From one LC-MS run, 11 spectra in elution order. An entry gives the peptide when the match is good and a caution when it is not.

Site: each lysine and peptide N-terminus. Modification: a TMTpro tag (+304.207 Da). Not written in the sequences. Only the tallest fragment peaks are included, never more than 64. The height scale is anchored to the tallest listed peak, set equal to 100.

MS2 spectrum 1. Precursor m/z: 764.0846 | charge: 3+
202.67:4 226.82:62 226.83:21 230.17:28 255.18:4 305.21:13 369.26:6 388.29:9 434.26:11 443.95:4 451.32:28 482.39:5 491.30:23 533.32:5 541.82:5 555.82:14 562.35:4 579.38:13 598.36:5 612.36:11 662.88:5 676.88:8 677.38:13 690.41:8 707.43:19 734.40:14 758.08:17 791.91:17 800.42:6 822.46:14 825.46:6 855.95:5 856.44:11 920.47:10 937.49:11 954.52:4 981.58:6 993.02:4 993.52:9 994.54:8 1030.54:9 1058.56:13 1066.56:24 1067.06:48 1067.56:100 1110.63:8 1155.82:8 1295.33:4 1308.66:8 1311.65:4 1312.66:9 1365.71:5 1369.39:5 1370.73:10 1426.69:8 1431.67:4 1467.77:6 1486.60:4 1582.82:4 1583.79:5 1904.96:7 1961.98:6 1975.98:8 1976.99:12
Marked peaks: {"451.32": "y1 +K", "579.38": "y2 +Q", "707.43": "y3 +Q", "822.46": "y4 +D", "937.49": "y5 +D", "1308.66": "y8 +EIE", "369.26": "b1^2+ +K", "981.58": "b3 +ED", "491.30": "b3^2+", "1110.63": "b4 +E", "555.82": "b4^2+", "612.36": "b5^2+ +I", "676.88": "b6^2+ +E", "1467.77": "b7 +D", "734.40": "b7^2+", "1582.82": "b8 +D", "791.91": "b8^2+", "855.95": "b9^2+ +Q", "562.35": "y2-NH3", "690.41": "y3-NH3", "920.47": "y5-NH3", "758.08": "p-NH3^3+", "305.21": "intact tag", "677.38": "b6^2+ M+1"}
Sequence: KEDEIEDDQQK selected as M+1
Confidence in the match: firm
Bond coverage: 9 of 10; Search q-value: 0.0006; Species: Bdellovibrio bacteriovorus

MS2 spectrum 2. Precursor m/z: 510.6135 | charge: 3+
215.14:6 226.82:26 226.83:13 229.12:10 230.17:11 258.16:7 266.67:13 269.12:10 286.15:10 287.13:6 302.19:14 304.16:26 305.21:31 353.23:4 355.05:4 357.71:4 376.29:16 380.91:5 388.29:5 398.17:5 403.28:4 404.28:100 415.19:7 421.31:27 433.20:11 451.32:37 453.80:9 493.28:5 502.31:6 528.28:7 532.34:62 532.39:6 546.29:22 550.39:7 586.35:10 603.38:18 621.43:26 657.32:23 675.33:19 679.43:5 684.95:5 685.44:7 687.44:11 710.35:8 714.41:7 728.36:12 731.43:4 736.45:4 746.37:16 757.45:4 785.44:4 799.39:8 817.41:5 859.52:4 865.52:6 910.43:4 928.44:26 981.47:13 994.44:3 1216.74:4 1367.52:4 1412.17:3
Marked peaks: nothing assigned
Sequence: unidentified

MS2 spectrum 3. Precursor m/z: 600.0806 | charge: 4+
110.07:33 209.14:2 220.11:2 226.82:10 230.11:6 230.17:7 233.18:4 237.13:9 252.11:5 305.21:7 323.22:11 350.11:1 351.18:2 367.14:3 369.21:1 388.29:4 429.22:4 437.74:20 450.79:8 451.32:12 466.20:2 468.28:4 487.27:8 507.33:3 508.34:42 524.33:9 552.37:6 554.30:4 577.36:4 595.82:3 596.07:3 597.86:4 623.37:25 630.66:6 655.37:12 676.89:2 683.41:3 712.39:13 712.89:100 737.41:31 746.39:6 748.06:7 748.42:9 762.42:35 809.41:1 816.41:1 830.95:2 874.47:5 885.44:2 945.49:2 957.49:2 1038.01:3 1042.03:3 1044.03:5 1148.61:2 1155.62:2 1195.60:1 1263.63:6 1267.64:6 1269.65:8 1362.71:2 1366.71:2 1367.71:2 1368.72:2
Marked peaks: {"451.32": "y1 +K", "508.34": "y2 +G", "623.37": "y3 +N(+0.98)", "737.41": "y4 +N", "369.21": "y4^2+", "874.47": "y5 +H", "437.74": "y5^2+", "487.27": "y6^2+ +V", "468.28": "b1 +Y", "450.79": "b2^2+ +K", "524.33": "b3^2+ +F", "597.86": "b4^2+ +F", "655.37": "b5^2+ +D", "712.89": "b6^2+ +D", "762.42": "b7^2+ +V", "830.95": "b8^2+ +H", "554.30": "b8^3+", "945.49": "b10^2+ +NN(+0.98)", "630.66": "b10^3+", "429.22": "y5-NH3^2+", "595.82": "p-NH3^4+", "209.14": "internal VH-CO", "237.13": "internal VH", "252.11": "internal HN", "351.18": "internal VHN", "367.14": "internal HNN(+0.98)", "466.20": "internal DVHN", "110.07": "immonium H", "305.21": "intact tag", "596.07": "p-NH3^4+ M+1"}
Sequence: YKFFDDVHNN(+0.98)GK
Confidence in the match: firm
Mass error: -0.6 ppm; Bond coverage: 11 of 11; Species: Bdellovibrio bacteriovorus

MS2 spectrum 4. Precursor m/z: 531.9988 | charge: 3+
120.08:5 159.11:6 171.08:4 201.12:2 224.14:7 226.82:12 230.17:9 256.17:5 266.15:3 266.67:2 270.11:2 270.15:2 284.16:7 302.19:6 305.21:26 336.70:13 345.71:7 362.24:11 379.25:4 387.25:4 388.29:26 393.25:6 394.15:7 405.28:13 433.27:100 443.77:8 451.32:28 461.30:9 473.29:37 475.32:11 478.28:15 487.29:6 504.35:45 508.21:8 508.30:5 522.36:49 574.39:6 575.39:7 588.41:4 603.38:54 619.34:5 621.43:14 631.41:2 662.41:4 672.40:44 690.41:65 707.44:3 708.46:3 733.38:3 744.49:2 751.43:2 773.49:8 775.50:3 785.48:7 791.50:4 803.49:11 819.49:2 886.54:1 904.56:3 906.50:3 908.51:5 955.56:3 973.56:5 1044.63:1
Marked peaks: {"451.32": "y1 +K", "522.36": "y2 +A", "621.43": "y3 +V", "708.46": "y4 +S", "791.50": "y5 +T(-18.01)", "362.24": "b1 +G", "433.27": "b2 +A", "603.38": "b4 +VA", "690.41": "b5 +S", "803.49": "b6 +L", "886.54": "b7 +T(-18.01)", "973.56": "b8 +S", "773.49": "y5-H2O", "387.25": "y5-H2O^2+", "1044.63": "y8-H2O", "672.40": "b5-H2O", "785.48": "b6-H2O", "955.56": "b8-H2O", "405.28": "a2", "504.35": "a3", "575.39": "a4", "775.50": "a6", "171.08": "internal T(-18.01)S", "201.12": "internal SL", "266.15": "internal SLT(-18.01)-H2O", "270.15": "internal T(-18.01)SV", "284.16": "internal SLT(-18.01)", "305.21": "intact tag"}
Sequence: GAVASLT(-18.01)SVAK
Confidence in the match: good
Mass error: -0.1 ppm; Bond coverage: 9 of 10; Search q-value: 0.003

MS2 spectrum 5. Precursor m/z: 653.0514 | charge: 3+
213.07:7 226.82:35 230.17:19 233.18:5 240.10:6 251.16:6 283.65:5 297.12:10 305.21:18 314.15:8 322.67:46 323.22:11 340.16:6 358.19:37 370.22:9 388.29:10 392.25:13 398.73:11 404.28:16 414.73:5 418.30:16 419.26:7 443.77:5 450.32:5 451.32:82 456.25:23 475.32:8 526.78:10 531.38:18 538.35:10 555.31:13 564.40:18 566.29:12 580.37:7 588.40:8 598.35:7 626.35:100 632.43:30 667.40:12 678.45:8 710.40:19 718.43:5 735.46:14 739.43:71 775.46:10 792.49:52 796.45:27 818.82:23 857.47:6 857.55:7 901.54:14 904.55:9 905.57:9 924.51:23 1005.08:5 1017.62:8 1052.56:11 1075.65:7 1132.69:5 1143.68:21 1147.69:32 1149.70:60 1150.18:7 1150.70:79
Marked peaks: {"451.32": "y1 +K", "564.40": "y2 +L", "678.45": "y3 +N", "735.46": "y4 +G", "792.49": "y5 +G", "905.57": "y6 +I", "392.25": "b1 +S", "555.31": "b2 +Y", "626.35": "b3 +A", "739.43": "b4 +I", "796.45": "b5 +G", "924.51": "b6 +Q", "1052.56": "b7 +Q", "775.46": "y5-NH3", "598.35": "a3", "314.15": "internal GQQ", "305.21": "intact tag"}
Sequence: SYAIGQQIGGNLK
Confidence in the match: firm
Mass error: +1.7 ppm; Bond coverage: 12 of 12; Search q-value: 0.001; Species: Bdellovibrio bacteriovorus

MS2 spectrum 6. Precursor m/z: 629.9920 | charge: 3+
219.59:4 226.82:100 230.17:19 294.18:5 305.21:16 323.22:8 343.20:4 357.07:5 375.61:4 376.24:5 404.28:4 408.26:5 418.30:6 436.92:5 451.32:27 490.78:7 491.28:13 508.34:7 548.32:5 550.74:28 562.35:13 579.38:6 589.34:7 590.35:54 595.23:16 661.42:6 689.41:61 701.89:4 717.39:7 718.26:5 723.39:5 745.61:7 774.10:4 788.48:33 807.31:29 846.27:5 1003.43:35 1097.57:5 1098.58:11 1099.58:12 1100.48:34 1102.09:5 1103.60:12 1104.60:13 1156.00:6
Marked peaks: {"595.23": "y5", "807.31": "y7 +PD", "1003.43": "y9 +PV", "1100.48": "y10 +P", "491.28": "b2 +EG", "590.35": "b3 +V", "689.41": "b4 +V", "788.48": "b5 +V", "562.35": "a3", "661.42": "a4", "294.18": "internal VPP", "718.26": "internal PDQE(+21.98)PE", "305.21": "intact tag"}
Sequence: EGVVVPPVPDQEPEA with a sodium ion in place of a proton (+21.982 Da); the site is not settled
Confidence in the match: good

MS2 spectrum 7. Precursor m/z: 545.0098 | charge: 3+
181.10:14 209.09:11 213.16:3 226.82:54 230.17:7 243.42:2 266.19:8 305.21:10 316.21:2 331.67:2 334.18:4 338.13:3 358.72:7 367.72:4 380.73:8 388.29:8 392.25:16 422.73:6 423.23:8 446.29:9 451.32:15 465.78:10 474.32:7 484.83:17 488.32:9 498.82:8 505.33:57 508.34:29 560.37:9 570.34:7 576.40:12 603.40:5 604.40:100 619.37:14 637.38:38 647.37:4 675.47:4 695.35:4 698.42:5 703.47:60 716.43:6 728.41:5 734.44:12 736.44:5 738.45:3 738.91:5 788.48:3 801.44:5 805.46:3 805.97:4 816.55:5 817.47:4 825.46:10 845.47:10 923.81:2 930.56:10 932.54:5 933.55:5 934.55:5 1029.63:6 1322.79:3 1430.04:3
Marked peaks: {"451.32": "y1 +K", "508.34": "y2 +G", "637.38": "y3 +E", "734.44": "y4 +P", "367.72": "y4^2+", "817.47": "y5 +T(-18.01)", "930.56": "y6 +L", "465.78": "y6^2+", "1029.63": "y7 +V", "392.25": "b1 +S", "505.33": "b2 +L", "604.40": "b3 +V", "703.47": "b4 +V", "816.55": "b5 +L", "619.37": "y3-H2O", "716.43": "y4-H2O", "358.72": "y4-H2O^2+", "576.40": "a3", "675.47": "a4", "181.10": "internal T(-18.01)P", "213.16": "internal LV", "305.21": "intact tag"}
Sequence: SLVVLT(-18.01)PEGK
Confidence in the match: good
Mass error: -1.9 ppm; Bond coverage: 9 of 9; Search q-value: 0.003; Species: Bdellovibrio bacteriovorus

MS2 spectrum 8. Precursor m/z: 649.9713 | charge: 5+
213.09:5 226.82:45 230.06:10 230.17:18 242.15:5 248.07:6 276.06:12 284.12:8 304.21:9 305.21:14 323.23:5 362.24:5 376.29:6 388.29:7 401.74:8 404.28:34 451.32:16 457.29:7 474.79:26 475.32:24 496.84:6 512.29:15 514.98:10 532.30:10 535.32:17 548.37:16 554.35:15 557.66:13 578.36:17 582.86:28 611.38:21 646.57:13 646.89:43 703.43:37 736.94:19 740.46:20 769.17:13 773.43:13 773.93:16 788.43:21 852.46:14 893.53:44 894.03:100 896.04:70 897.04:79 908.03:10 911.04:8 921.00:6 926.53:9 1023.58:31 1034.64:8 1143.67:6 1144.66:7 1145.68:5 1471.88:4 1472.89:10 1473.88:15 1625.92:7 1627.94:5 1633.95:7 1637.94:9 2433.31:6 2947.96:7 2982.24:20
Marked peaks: {"451.32": "y1 +K", "304.21": "y2^2+ +R", "474.79": "y5^2+ +GFH", "532.30": "y6^2+ +N(+0.98)", "788.43": "y11^2+", "852.46": "y12^2+ +Q", "496.84": "b4^2+", "554.35": "b5^2+ +D", "611.38": "b6^2+ +N", "646.89": "b7^2+ +A", "703.43": "b8^2+ +I", "514.98": "b9^3+ +H", "557.66": "b10^3+ +Q", "926.53": "b12-H2O^2+", "646.57": "p-NH3^5+", "305.21": "intact tag"}
Sequence: KAAIDNAIHQAQELAN(+0.98)GFHRK
Confidence in the match: good
Mass error: -1.5 ppm; Bond coverage: 11 of 20; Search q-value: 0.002

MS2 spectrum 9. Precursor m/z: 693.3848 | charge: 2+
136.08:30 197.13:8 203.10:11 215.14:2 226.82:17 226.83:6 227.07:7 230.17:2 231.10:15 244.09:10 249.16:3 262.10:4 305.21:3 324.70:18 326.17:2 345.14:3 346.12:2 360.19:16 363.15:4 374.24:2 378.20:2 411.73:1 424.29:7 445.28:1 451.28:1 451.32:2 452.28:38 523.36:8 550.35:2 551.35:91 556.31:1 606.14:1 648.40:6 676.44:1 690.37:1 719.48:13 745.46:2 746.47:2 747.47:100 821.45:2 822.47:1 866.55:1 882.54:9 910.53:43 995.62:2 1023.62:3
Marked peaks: {"262.10": "y2 +EN", "363.15": "y3 +T", "452.28": "b1 +F", "551.35": "b2 +V", "648.40": "b3 +P", "747.47": "b4 +V", "910.53": "b5 +Y", "1023.62": "b6 +I", "244.09": "y2-H2O", "345.14": "y3-H2O", "346.12": "y3-NH3", "424.29": "a1", "523.36": "a2", "719.48": "a4", "882.54": "a5", "995.62": "a6", "197.13": "internal VP", "203.10": "internal TE-CO", "215.14": "internal IT", "231.10": "internal TE", "360.19": "internal PVY", "378.20": "internal YIT", "136.08": "immonium Y", "305.21": "intact tag"}
Sequence: FVPVYITEN
Confidence in the match: firm
Mass error: -0.9 ppm; Bond coverage: 7 of 8; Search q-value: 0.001; Species: Bdellovibrio bacteriovorus

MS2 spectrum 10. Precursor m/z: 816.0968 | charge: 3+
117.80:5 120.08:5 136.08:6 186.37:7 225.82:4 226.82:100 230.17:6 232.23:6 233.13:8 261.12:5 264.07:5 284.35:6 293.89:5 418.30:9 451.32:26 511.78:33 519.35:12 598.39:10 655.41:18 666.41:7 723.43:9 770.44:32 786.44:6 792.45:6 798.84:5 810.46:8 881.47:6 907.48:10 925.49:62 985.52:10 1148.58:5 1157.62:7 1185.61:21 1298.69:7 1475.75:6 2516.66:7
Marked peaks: {"451.32": "y1 +K", "598.39": "y2 +F", "655.41": "y3 +G", "770.44": "y4 +N(+0.98)", "985.52": "y6 +SQ", "1148.58": "y7 +Y", "418.30": "b1 +L", "519.35": "b2 +T", "666.41": "b3 +F", "723.43": "b4 +G", "810.46": "b5 +S", "925.49": "b6 +D", "1185.61": "b8 +PY", "1298.69": "b9 +L", "881.47": "y5-NH3", "792.45": "b5-H2O", "907.48": "b6-H2O", "233.13": "internal PY-CO", "261.12": "internal PY", "120.08": "immonium F", "136.08": "immonium Y"}
Sequence: LTFGSDPYLYSQN(+0.98)GFK
Confidence in the match: firm
Mass error: -1.1 ppm; Bond coverage: 13 of 15; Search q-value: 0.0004; Species: Bdellovibrio bacteriovorus

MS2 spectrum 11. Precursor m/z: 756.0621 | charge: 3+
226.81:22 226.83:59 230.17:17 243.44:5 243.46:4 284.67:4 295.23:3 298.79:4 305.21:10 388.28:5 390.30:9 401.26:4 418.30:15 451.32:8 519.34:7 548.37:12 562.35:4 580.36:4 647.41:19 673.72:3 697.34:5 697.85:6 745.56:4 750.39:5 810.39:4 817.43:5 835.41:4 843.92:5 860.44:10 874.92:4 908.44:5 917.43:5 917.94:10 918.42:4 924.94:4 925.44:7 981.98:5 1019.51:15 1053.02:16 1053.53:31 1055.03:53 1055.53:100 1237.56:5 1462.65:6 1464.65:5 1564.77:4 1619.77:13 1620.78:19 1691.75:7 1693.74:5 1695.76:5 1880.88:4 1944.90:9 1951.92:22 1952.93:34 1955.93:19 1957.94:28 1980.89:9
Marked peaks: {"451.32": "y1 +K", "817.43": "y4 +SQE(+21.98)", "697.34": "y8^2+", "1619.77": "y10 +PE", "810.39": "y10^2+", "924.94": "y12^2+ +TQ", "418.30": "b1 +L", "519.34": "b2 +T", "647.41": "b3 +Q", "390.30": "a1", "750.39": "p-NH3^3+", "305.21": "intact tag", "697.85": "y8^2+ M+1", "925.44": "y12^2+ M+1", "1620.78": "y10 M+1"}
Sequence: LTQPEWFGWSQEK with a sodium ion in place of a proton (+21.982 Da) (unlocalised)
Confidence in the match: speculative

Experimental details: The proteins were cleaved with trypsin. The data come from Orbitrap Fusion Lumos.